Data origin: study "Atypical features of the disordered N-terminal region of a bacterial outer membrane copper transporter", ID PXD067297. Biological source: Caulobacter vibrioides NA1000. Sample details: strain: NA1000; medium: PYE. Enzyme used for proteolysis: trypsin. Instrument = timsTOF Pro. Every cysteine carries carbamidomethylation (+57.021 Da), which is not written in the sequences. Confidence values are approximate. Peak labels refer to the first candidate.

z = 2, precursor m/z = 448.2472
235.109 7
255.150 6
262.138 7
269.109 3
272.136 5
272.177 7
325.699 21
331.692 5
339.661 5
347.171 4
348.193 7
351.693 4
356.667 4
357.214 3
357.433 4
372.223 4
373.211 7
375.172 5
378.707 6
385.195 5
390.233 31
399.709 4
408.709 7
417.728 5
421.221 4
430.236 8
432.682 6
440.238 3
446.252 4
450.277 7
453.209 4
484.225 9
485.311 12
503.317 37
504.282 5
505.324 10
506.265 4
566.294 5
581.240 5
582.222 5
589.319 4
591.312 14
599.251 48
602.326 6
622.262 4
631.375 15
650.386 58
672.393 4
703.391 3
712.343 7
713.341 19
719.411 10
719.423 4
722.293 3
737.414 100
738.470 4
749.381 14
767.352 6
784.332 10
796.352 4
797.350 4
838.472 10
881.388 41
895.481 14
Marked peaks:
mz,ion
262.138,y2 +DK
390.233,y3 +K
503.317,y4 +L
650.386,y5 +F
325.699,y5(2+)
737.414,y6 +S
838.472,y7 +T
506.265,b5
749.381,b7 +KD
372.223,y3-H2O
373.211,y3-NH3
485.311,y4-H2O
719.411,y6-H2O
375.172,b4-H2O
895.481,parent
235.109,SF internal
348.193,SFL internal
357.214,LKD internal
504.282,FLKD internal
Best hit: GTSFLKDK - confident, 99%
PTMs: none | Theoretical neutral mass: 894.4811 Da | Precursor mass error: -1.4 ppm | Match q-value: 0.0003 | Protein match: Zn-dependent protease family protein (CCNA_00311, A0A0H3C495) | Neutral mass: 894.480 Da